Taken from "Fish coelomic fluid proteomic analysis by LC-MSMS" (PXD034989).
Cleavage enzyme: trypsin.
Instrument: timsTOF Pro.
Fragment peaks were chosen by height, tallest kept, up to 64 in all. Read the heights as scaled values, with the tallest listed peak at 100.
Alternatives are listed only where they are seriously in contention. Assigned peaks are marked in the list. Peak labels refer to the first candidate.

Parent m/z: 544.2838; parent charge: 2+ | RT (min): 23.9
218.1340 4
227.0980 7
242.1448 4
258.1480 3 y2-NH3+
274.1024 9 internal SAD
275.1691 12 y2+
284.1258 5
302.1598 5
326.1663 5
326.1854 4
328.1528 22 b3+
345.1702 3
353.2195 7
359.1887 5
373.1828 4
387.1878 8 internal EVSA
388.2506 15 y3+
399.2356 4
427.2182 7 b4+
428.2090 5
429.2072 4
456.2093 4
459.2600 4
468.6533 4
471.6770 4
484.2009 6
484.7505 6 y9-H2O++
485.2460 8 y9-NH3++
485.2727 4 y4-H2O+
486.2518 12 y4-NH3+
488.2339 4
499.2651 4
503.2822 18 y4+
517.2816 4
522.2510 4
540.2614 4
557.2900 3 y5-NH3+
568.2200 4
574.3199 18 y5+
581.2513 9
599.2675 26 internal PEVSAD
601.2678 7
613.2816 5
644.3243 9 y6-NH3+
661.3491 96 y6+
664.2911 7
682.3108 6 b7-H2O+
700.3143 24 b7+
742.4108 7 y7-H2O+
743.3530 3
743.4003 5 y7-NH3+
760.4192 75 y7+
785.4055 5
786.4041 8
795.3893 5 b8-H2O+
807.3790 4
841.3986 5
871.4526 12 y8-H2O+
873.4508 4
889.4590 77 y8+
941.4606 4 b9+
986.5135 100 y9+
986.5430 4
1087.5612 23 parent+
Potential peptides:
1. TPEVSADLQK: 99%
Chemical formula: C46H78N12O18 | Calculated mass: 1086.5557 Da | Mass error: -2.4 ppm | Intensity explained: 78% | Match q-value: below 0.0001